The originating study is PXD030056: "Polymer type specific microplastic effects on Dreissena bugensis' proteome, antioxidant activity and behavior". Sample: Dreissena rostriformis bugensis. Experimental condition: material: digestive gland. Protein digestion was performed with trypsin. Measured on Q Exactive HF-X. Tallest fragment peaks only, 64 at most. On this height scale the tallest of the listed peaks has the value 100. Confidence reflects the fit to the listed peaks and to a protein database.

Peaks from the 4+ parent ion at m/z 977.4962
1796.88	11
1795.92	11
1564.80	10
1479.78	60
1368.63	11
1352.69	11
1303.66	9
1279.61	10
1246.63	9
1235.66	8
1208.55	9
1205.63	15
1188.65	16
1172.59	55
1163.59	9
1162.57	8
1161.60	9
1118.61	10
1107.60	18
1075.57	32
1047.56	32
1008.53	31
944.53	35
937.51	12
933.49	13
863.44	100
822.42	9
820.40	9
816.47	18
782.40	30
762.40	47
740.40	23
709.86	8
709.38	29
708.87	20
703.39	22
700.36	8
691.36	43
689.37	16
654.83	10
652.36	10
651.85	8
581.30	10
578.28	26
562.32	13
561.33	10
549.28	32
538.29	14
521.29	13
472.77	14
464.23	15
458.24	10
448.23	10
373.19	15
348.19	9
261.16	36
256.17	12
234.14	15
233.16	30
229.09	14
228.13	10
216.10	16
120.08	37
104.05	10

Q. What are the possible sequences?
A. AAIPNHVIQMLNNFPSNLHPMSQFSAAITALNTESK (99%)

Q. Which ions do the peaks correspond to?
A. 863.44 [y8] | 1172.59 [y22++] | 762.40 [y7] | 691.36 [y6] | 120.08 [F immonium] | 944.53 [b9] | 1047.56 [y10] | 1075.57 [b10] | 549.28 [int. PSNLH] | 782.40 [b14++] | 578.28 [y5] | 703.39 [b7] | 708.87 [b13++] | 816.47 [b8] | 1188.65 [b11] | 216.10 [int. SQ] | 689.37 [int. PNHVIQ] | 234.14 [y2] | 373.19 [y7-NH3++] | 464.23 [y4] | 1205.63 [y12] | 472.77 [b9++] | 538.29 [b10++] | 229.09 [int. NN] | 256.17 [b3] | 1352.69 [y13] | 448.23 [int. PNHV] | 228.13 [int. LN] | 652.36 [b12++ M+1] | 1118.61 [y11] | 104.05 [M immonium] | 1163.59 [y22-H2O++] | 822.42 [b15-NH3++] | 700.36 [b13-NH3++] | 651.85 [b12++]

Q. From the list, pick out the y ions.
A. y2, y4, y5, y6, y7, y8, y10, y11, y12, y13 and y22.

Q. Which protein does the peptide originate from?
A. Citrate synthase (DPMN_018783, A0A9D4NHY0, Dreissena polymorpha), residues 146 to 181; the same sequence is also encoded elsewhere (other genes: 1).

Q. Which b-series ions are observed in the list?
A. b3, b7, b8, b9, b10, b11, b12, b13 and b14.